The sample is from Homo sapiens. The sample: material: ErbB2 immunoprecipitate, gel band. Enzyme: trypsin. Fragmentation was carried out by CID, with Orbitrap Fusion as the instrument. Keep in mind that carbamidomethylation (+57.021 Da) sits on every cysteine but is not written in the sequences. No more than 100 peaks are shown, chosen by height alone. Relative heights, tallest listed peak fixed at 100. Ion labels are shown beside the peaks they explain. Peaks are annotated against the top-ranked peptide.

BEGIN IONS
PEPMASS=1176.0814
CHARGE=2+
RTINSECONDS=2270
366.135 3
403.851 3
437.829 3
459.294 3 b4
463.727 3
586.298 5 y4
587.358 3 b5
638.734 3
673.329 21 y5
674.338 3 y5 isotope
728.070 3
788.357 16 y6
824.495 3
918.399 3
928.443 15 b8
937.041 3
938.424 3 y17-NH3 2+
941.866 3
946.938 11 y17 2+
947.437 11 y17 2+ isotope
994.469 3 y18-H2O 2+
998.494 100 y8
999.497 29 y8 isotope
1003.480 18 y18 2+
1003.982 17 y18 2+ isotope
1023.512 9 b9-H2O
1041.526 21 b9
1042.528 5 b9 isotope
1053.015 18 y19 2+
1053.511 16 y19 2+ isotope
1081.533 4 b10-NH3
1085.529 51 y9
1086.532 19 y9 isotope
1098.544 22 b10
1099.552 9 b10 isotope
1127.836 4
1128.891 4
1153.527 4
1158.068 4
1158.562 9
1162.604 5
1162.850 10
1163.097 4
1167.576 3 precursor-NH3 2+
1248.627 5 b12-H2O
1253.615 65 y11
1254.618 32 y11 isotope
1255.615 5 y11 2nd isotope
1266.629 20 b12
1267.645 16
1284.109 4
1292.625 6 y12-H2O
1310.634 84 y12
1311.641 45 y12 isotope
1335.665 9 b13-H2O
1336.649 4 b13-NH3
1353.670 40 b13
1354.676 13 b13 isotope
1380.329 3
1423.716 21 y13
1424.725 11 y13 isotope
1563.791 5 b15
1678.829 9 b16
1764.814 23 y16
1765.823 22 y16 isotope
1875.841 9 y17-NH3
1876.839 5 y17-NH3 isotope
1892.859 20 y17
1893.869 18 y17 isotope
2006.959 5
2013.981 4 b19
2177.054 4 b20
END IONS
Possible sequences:
1. FVVIQN[Ammonia-loss]EDLGPASPLDSTFYR - 70%
2. other - 30%
Measured neutral mass: 2350.148 Da